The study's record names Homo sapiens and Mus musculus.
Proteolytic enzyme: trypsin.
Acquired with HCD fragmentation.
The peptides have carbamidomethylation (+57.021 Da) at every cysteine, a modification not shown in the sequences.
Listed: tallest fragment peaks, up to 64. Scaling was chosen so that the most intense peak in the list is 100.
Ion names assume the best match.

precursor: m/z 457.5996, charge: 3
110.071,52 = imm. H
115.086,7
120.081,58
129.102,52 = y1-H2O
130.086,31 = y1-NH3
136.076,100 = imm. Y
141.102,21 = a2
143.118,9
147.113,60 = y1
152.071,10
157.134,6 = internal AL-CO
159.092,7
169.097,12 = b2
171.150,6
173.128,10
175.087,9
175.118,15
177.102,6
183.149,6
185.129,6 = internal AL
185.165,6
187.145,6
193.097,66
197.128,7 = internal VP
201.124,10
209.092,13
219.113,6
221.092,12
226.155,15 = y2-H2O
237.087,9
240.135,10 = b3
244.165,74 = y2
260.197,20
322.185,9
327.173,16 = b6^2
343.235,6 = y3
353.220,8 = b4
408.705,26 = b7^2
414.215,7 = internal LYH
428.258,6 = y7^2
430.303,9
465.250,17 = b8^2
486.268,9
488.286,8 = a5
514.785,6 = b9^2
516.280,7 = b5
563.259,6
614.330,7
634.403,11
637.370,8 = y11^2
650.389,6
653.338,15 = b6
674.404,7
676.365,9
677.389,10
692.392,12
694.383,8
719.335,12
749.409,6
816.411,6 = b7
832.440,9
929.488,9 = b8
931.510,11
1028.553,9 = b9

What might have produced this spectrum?
PAALYHYLVVPK (firm)